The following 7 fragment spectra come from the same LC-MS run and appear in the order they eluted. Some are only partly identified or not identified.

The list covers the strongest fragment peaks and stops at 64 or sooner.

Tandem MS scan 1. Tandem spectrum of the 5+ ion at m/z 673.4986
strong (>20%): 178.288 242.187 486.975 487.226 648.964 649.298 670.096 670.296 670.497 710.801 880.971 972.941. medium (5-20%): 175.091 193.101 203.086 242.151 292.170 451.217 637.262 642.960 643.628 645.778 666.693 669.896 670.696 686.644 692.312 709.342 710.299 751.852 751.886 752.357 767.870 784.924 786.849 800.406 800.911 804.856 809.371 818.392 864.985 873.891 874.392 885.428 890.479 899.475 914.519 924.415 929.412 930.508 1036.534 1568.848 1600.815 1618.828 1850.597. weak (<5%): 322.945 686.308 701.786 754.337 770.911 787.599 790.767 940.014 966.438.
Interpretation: none found

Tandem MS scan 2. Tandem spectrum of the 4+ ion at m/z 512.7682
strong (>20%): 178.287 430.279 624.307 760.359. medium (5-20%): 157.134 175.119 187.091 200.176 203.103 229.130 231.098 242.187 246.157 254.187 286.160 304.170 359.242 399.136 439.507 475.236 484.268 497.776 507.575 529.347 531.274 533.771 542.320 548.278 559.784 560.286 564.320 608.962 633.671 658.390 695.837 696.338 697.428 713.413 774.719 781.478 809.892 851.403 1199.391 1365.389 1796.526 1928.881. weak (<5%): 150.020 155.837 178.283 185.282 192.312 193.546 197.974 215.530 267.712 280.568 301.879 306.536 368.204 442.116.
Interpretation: AGKEEAHGAPLGEE[Methyl]EVALAR (fair) / AGKEEAHGAPLGE[Methyl]EEVALAR (speculative)
Too few site-determining ions to place the modification firmly.
Peak identities (top candidate): 175.12 = y1; 229.13 = y2-NH3; 246.16 = y2; 359.24 = y3; 430.28 = y4; 529.35 = y5; 531.27 = b11²⁺; 559.78 = b12²⁺; 560.29 = b12²⁺+i; 624.31 = b13²⁺; 658.39 = y6; 695.84 = b14²⁺; 696.34 = b14²⁺+i; 760.36 = b15²⁺; 809.89 = b16²⁺; 851.40 = b9

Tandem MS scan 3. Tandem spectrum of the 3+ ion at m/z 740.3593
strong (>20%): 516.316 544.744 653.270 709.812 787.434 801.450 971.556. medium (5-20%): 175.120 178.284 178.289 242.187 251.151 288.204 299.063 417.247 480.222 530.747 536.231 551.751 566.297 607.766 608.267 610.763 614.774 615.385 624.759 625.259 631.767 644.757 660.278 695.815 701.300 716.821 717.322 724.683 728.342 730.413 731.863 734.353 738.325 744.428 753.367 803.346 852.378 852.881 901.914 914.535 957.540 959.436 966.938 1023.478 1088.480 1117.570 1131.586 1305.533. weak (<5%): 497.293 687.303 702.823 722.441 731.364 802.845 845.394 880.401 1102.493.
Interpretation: no confident match

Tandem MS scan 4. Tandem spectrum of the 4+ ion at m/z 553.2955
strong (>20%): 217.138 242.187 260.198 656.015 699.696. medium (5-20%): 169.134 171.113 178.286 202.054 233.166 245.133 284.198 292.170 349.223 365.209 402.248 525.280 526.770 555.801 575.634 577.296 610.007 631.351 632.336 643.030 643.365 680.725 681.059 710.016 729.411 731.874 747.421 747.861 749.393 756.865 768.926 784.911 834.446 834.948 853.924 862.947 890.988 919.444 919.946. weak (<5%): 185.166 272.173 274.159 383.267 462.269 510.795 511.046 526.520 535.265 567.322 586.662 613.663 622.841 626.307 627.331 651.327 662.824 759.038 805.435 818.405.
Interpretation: unidentified

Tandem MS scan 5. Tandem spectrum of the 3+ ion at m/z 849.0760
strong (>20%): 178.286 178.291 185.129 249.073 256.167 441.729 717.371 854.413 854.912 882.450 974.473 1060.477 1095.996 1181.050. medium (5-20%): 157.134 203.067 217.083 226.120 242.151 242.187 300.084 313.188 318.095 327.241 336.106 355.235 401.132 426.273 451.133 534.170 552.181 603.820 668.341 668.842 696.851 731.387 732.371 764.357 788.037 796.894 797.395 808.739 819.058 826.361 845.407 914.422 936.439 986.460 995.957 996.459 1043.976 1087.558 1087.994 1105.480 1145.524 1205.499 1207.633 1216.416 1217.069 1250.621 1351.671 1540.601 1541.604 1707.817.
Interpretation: IAAVAED[Dehydrated]GEPC[Carbamidomethyl]VTYIGADGAGHYVK (speculative) / IAAVAEDGE[Dehydrated]PC[Carbamidomethyl]VTYIGADGAGHYVK (speculative)
Too few site-determining ions to place the modification firmly.
Peak identities (top candidate): 157.13 = a2; 185.13 = b2; 242.15 = internal-AAV; 256.17 = b3; 313.19 = internal-AAVA; 327.24 = a4; 355.24 = b4; 426.27 = b5; 731.39 = y7; 845.41 = y16-H2O²⁺; 854.41 = y16²⁺; 854.91 = y16²⁺+i; 974.47 = y10; 995.96 = y19²⁺; 996.46 = y19²⁺+i; 1060.48 = y20²⁺; 1087.56 = y11; 1096.00 = y21²⁺; 1145.52 = y22²⁺; 1181.05 = y23²⁺; 1250.62 = y12; 1351.67 = y13; 1707.82 = y16

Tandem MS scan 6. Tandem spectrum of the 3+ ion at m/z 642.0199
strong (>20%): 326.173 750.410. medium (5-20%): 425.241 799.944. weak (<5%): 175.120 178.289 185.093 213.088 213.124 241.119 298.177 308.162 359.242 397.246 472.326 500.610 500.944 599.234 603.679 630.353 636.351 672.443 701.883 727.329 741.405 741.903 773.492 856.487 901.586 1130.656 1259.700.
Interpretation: DPLVPE[Methyl]ENDKTTVIALR (good)
Molecular formula: C84H142N22O29 | Bonds covered: 13 of 16
Peak identities: 175.12 = y1; 185.09 = a2; 213.09 = b2; 213.12 = internal-PE[Methyl]-CO; 241.12 = internal-PE[Methyl]; 298.18 = a3; 308.16 = b3-H2O; 326.17 = b3; 359.24 = y3; 397.25 = a4; 425.24 = b4; 472.33 = y4; 599.23 = internal-PE[Methyl]END; 603.68 = y16³⁺; 630.35 = y11²⁺; 636.35 = precursor-NH3³⁺; 672.44 = y6; 701.88 = y12²⁺; 727.33 = internal-PE[Methyl]ENDK; 741.41 = y13-H2O²⁺; 741.90 = y13-NH3²⁺; 750.41 = y13²⁺; 773.49 = y7; 799.94 = y14²⁺; 856.49 = y15²⁺; 901.59 = y8; 1130.66 = y10; 1259.70 = y11

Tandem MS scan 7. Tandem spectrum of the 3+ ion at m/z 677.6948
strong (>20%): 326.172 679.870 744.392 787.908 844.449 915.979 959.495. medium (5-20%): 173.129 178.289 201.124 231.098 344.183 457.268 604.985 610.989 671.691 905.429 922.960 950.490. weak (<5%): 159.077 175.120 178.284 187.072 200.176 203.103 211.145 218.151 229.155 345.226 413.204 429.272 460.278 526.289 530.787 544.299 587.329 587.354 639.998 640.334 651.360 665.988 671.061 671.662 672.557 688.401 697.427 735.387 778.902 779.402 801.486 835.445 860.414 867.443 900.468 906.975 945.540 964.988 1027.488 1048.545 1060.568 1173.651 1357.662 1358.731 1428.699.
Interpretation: ISE[Methyl]LSEGQIDTLRDE[Methyl]VAK (good)
Molecular formula: C86H147N23O33 | Bonds covered: 12 of 17
Peak identities: 159.08 = internal-EG-CO; 173.13 = a2; 187.07 = internal-EG; 201.12 = b2; 203.10 = internal-SE[Methyl]-CO; 218.15 = y2; 231.10 = internal-SE[Methyl]; 326.17 = b3-H2O; 344.18 = b3; 429.27 = a4; 457.27 = b4; 460.28 = y4; 526.29 = b5-H2O; 530.79 = y9²⁺; 544.30 = b5; 587.33 = y10²⁺; 610.99 = y16³⁺; 640.00 = y17³⁺; 640.33 = y17³⁺+i; 651.36 = y11²⁺; 671.69 = precursor-H2O³⁺; 679.87 = y12²⁺; 735.39 = y13-H2O²⁺; 744.39 = y13²⁺; 778.90 = y14-H2O²⁺; 779.40 = y14-H2O²⁺+i; 787.91 = y14²⁺; 835.45 = y15-H2O²⁺; 844.45 = y15²⁺; 906.98 = y16-H2O²⁺; 915.98 = y16²⁺; 945.54 = y8; 950.49 = y17-H2O²⁺; 959.50 = y17²⁺; 1060.57 = y9; 1173.65 = y10; 1358.73 = y12

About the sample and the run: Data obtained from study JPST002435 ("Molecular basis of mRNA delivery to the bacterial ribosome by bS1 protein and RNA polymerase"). The sample was taken from Escherichia coli. Enzyme used for proteolysis: trypsin. How were the spectra acquired? On Orbitrap Fusion Lumos, using HCD.